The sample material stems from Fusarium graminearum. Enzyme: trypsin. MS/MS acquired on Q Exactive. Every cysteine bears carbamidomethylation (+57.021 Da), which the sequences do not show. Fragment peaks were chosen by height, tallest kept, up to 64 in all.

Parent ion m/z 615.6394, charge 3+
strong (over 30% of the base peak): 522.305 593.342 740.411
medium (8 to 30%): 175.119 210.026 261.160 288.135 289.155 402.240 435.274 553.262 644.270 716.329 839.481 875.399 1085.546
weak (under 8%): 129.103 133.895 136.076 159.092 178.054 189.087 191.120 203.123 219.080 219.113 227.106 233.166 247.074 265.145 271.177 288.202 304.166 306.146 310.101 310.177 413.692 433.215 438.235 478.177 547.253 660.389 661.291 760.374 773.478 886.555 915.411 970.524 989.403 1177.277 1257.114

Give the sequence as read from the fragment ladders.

Charge 3+ and m/z 615.6394 put the neutral mass of the precursor at 1843.896 Da.

Beginning at water plus a proton (19.018), read the y ions from the C-terminus:
y1 175.119: +156.101 = R
y2 288.202: +113.083 = L/I
y3 435.274: +147.072 = F
y4 522.305: +87.031 = S
y5 593.342: +71.037 = A
y6 740.411: +147.069 = F
y7 839.481: +99.070 = V
y8 970.524: +131.043 = M
y9 1085.546: +115.022 = D
MH+ - last y ion: 759.36 = a gap of unknown composition

b ions: N-terminus first, starting mass one proton (1.007):
b 304.166: +303.159 = a mass that would fit F + R
b 433.215: +129.049 = E
b 547.253: +114.038 = N
b 661.291: +114.038 = N
b 760.374: +99.083 = V
b 875.399: +115.025 = D

So far the sequence reads [303.159 Da]ENNVDMVFASFLR, with masses in place of the unread parts. I and L are not distinguished.

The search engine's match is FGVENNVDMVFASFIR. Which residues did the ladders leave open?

FGV accounts for the 303.159 gap (calc. 303.158).
The whole peptide comes to 1843.893 Da, against 1843.896 measured.

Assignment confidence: 99%
Labelled peaks: 175.119 (y1), 191.120 (internal FA-CO), 219.080 (internal DM-CO), 219.113 (internal FA), 233.166 (internal FI-CO), 247.074 (internal DM), 261.160 (internal FI), 271.177 (y2-NH3), 288.135 (internal FAS-H2O), 288.202 (y2), 304.166 (b3), 306.146 (internal FAS), 433.215 (b4), 435.274 (y3), 522.305 (y4), 547.253 (b5), 593.342 (y5), 644.270 (b6-NH3), 661.291 (b6), 740.411 (y6), 760.374 (b7), 839.481 (y7), 875.399 (b8), 970.524 (y8), 989.403 (b9-NH3), 1085.546 (y9)